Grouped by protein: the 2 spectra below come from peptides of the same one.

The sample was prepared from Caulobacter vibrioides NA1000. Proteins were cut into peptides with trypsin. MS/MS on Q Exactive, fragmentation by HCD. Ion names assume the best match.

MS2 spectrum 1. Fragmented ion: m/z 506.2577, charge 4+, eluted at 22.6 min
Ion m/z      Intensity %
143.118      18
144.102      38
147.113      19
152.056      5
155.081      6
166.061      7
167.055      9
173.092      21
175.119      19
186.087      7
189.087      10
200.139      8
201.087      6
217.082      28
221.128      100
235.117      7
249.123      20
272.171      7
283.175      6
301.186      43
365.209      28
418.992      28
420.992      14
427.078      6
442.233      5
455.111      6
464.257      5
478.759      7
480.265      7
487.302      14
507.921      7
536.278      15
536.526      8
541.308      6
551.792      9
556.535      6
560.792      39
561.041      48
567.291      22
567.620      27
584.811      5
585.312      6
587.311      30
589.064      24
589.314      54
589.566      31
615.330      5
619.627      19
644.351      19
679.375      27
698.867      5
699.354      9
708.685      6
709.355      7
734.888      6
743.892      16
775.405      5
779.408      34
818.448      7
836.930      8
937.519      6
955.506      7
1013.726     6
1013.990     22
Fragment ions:
mz,ion
221.128,a2
301.186,y3
779.408,y14(2+)
587.311,y10(2+)
679.375,y12(2+)
249.123,b2
147.113,y1
743.892,y13(2+)
551.792,y9(2+)
836.930,y15(2+)
818.448,y7
955.506,y8
283.175,y3-H2O
734.888,y13-H2O(2+)
What it could be:
  TFTDAEALAFHRYPTPGK [very strong, 99%]

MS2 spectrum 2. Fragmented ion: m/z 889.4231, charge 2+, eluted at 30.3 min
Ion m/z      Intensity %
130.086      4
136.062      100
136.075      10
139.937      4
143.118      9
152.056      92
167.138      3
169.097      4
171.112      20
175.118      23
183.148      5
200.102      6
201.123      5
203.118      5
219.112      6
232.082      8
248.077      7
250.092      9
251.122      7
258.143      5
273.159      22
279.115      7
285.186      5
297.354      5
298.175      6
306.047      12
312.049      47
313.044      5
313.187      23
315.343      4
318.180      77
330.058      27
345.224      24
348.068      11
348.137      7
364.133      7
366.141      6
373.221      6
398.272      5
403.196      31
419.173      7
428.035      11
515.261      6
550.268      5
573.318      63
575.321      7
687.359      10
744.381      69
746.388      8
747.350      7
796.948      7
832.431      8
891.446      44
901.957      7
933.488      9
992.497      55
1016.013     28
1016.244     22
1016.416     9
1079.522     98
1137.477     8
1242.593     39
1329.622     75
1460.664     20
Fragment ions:
mz,ion
1079.522,y10
318.180,b3
1329.622,y12
744.381,y7
573.318,y5
992.497,y9
891.446,y8
1242.593,y11
345.224,y3
175.118,y1
171.112,b2
1460.664,y13
136.075,imm. Y
687.359,y6
143.118,a2
251.122,internal FM-CO
279.115,internal FM
219.112,internal AF
What it could be:
  VAFMSYSTFGNPMGLR [very strong, 99%]

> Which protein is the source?
NADP-dependent malic enzyme (CCNA_03663, A0A0H3CFK2).

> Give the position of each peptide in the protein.
TFTDAEALAFHRYPTPGK (13-30), VAFMSYSTFGNPMGLR (636-651).

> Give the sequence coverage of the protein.
The covered part amounts to 34 of 766 residues (4%).